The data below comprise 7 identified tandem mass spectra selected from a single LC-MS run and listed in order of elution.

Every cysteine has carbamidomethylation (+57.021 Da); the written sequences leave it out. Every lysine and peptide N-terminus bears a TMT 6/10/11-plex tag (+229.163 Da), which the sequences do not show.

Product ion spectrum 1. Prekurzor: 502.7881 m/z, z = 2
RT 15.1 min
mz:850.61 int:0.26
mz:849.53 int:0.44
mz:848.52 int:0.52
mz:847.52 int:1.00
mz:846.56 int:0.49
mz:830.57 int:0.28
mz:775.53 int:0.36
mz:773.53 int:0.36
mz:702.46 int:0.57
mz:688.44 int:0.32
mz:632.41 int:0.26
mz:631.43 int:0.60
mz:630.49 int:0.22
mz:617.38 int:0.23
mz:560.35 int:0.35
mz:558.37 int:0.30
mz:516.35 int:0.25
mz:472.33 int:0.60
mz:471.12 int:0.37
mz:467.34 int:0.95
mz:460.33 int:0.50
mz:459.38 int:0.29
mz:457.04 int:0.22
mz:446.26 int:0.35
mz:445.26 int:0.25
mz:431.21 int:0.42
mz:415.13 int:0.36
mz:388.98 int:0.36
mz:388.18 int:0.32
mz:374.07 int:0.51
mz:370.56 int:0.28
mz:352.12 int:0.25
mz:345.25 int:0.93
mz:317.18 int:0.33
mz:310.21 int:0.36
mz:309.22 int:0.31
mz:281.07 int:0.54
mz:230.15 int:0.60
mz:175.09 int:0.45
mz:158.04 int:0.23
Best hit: SATAAAAGR, confident
Ion assignments: 158.04: y1-NH3; 175.09: y1; 309.22: y7++; 317.18: b1; 388.18: b2; 445.26: y5; 516.35: y6; 560.35: b4; 617.38: y7; 631.43: b5; 632.41: b5 iso1; 688.44: y8; 702.46: b6; 773.53: b7; 830.57: b8

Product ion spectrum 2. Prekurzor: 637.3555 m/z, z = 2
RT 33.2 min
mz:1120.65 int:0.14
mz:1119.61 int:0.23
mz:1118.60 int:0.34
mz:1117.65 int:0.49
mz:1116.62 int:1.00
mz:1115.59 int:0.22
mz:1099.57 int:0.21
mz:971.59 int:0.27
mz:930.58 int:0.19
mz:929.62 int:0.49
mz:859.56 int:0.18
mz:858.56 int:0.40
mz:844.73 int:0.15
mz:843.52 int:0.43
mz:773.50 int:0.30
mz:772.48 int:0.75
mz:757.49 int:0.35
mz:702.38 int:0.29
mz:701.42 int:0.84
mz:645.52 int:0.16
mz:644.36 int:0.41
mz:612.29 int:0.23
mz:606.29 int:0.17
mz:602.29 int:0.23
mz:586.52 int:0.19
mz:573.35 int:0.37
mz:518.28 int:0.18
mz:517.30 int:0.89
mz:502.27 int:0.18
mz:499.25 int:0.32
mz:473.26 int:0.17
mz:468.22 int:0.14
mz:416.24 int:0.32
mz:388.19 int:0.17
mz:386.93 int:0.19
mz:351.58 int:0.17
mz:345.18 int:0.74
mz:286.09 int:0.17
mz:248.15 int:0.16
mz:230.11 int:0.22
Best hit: DATIAAAQQR, confident
Ion assignments: 345.18: b1; 388.19: a2; 416.24: b2; 499.25: b3-H2O; 502.27: y4; 517.30: b3; 518.28: b3 iso1; 573.35: y5; 612.29: b4-H2O; 644.36: y6; 645.52: y6 iso1; 701.42: b5; 702.38: b5 iso1; 757.49: y7; 772.48: b6; 773.50: b6 iso1; 843.52: b7; 858.56: y8; 859.56: y8 iso1; 929.62: y9; 930.58: y9 iso1; 971.59: b8; 1099.57: b9

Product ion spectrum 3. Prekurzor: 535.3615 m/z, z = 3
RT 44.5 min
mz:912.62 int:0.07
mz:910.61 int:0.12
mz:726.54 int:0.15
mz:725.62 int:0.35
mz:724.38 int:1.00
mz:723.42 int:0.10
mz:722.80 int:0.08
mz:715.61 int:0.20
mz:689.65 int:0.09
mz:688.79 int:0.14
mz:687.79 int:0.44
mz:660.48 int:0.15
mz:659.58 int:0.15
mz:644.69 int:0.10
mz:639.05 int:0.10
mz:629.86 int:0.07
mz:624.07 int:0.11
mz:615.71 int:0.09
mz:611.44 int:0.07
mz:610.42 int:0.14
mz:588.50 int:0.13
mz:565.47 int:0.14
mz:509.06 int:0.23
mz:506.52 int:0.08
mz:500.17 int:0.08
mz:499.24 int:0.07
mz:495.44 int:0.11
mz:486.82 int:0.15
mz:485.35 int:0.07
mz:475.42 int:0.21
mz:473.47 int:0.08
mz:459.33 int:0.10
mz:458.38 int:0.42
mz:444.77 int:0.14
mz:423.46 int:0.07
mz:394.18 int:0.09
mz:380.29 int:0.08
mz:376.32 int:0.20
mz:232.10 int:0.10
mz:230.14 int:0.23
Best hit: SKLQTIVK, fairly confident
Ion assignments: 376.32: y1; 458.38: b4++; 475.42: y2; 500.17: b5-H2O++; 509.06: b5++; 565.47: b6++; 588.50: y3; 644.69: y7++; 912.62: y6-H2O

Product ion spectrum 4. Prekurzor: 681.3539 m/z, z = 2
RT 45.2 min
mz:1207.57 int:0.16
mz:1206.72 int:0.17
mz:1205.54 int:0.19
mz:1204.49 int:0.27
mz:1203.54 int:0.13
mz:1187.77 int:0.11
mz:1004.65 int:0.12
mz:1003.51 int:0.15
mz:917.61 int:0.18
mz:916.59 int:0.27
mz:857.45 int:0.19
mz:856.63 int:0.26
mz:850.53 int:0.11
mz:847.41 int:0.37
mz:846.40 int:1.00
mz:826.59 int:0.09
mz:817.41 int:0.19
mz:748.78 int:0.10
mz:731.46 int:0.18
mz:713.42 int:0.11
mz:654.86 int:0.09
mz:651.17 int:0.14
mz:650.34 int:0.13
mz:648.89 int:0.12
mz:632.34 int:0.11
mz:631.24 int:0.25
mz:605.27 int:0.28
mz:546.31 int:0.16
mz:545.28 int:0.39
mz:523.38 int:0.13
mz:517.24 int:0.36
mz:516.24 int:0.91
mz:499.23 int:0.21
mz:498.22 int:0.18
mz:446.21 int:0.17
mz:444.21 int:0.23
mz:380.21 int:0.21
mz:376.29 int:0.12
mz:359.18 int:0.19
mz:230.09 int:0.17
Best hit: ESVWDQAAAR, confident
Ion assignments: 359.18: b1; 446.21: b2; 498.22: y5-H2O; 499.23: y5-NH3; 516.24: y5; 545.28: b3; 546.31: b3 iso1; 631.24: y6; 632.34: y6 iso1; 713.42: b4-H2O; 731.46: b4; 817.41: y7; 846.40: b5; 847.41: b5 iso1; 1003.51: y9; 1004.65: y9 iso1

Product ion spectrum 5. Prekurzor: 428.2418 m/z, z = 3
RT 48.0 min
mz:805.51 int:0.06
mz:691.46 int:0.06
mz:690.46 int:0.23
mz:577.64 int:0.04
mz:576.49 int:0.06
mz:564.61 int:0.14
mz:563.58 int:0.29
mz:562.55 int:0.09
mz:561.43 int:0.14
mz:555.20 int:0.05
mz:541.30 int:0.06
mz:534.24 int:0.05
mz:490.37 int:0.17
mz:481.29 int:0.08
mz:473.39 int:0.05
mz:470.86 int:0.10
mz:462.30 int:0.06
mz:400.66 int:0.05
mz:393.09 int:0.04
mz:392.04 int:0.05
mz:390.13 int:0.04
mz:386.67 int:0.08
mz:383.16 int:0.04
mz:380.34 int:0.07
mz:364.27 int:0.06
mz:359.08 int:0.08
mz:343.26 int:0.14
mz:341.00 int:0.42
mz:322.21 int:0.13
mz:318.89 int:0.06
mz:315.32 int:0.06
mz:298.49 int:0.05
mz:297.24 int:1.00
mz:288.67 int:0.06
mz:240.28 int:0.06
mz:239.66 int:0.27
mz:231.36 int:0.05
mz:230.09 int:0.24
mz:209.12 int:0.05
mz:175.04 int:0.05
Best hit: IFAEDRFR, fairly confident
Ion assignments: 239.66: y3++; 297.24: y4++; 315.32: a1; 322.21: y2; 343.26: b1; 470.86: y7++; 481.29: b6++; 490.37: b2; 561.43: b3; 690.46: b4; 691.46: b4 iso1; 805.51: b5

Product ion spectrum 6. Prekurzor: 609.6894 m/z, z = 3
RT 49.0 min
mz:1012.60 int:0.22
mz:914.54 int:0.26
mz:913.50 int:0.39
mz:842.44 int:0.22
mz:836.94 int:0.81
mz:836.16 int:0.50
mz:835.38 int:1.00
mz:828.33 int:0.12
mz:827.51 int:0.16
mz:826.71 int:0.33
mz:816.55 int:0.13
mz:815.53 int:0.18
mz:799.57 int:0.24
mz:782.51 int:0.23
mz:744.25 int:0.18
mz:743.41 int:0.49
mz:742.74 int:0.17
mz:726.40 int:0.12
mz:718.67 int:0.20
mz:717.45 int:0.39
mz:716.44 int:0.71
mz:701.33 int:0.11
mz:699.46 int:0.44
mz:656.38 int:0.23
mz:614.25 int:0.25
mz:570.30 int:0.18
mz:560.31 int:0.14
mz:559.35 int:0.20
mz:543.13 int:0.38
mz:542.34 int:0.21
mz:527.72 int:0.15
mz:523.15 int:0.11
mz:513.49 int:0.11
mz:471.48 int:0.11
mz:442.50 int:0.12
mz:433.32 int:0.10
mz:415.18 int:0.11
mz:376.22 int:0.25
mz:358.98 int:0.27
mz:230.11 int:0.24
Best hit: QIPVDTVQFGHK, fairly confident
Ion assignments: 376.22: y1; 433.32: b6-H2O++; 442.50: b6++; 471.48: b2; 513.49: y2; 523.15: y7++; 570.30: y3; 699.46: y4-H2O; 726.40: b11++ or y11-H2O++; 782.51: b5

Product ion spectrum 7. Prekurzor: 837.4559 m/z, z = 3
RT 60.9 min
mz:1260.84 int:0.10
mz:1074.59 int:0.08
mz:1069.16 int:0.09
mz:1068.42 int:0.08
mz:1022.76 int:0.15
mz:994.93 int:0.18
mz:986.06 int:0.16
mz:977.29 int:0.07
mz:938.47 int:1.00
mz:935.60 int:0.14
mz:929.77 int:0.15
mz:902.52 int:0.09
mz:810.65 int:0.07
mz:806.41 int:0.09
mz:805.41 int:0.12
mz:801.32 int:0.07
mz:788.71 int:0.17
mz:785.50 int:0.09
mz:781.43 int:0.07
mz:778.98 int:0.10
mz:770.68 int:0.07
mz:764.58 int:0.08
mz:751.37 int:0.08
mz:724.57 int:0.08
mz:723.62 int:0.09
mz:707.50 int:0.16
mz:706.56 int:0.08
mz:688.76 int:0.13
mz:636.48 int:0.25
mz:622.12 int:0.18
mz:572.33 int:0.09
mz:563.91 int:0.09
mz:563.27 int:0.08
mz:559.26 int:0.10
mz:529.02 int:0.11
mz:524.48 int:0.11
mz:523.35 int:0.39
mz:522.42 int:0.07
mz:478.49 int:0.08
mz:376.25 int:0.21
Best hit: LAANDASTTSVDLSNNALFK, fairly confident
Ion assignments: 376.25: y1; 523.35: y2; 524.48: y2 iso1; 572.33: b10-H2O++; 622.12: b11-H2O++; 636.48: y3; 688.76: b12++; 707.50: y4; 785.50: b6; 788.71: b14++; 902.52: b16++; 935.60: y6; 994.93: b18++; 1022.76: y7; 1068.42: b19++; 1074.59: b9; 1260.84: b11

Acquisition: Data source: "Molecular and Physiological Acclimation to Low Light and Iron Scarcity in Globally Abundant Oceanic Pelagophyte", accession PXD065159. Sample: Pelagomonas calceolata. The study examines how the marine pelagophyte Pelagomonas calceolata acclimates to combined iron and light limitation. Cultures grown at high or low light and iron replete, deplete, or iron-resupplied were sampled at day and night for TMT-labelled proteomics, pooled into five TMT 10-plex sets with internal reference channels and fractionated by high-pH chromatography. Cleaved with trypsin. The instrument was LTQ Orbitrap Velos, and the fragmentation method was CID. Fragment m/z values are accurate only to about 0.5.